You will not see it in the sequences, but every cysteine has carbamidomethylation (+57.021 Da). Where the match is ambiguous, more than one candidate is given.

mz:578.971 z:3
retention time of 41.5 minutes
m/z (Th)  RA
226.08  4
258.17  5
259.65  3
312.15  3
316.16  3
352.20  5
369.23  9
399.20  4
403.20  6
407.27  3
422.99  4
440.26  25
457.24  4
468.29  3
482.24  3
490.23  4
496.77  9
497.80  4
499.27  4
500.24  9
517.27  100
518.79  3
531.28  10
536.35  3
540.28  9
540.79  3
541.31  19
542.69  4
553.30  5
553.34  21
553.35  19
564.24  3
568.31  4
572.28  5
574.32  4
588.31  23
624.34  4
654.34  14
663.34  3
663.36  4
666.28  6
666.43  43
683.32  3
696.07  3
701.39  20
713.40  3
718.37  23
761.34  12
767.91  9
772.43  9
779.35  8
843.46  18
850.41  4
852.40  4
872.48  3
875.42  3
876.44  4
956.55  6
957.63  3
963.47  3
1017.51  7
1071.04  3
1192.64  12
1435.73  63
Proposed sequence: GTYTENLIAAIAPSTGR
Probability correct: 0.90
PTMs: none; Chemical formula: C75H123N21O26; Share of listed intensity explained: 33%; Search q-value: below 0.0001; From protein: DNA polymerase I (polA, A0A0H3CCK5); Position in protein: 669-685; Taxon: Caulobacter vibrioides; Precursor neutral mass: 1733.891 Da; Order not fixed by the main ion series: G1-L7, P13-R17
Matched peaks: y3-17 316.16, y4-17 403.20, y5-17 500.24, y5 517.27, y6 588.31, y7 701.39, b7-18 761.34, y8 772.43, b7 779.35, y9 843.46, y10 956.55, b9 963.47
Apparently also in the isolation window: RVDAVISHNSIDQVILIAPPR, charge 4, m/z 579.08; its peaks: y4 440.26, y5 553.34, y6 666.43, b11 1192.64

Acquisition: Sample species: Caulobacter vibrioides NA1000. Sample conditions: strain: NA1000; material: whole cells. Enzyme used for proteolysis: trypsin. The mass spectrometer used for acquisition was timsTOF Pro.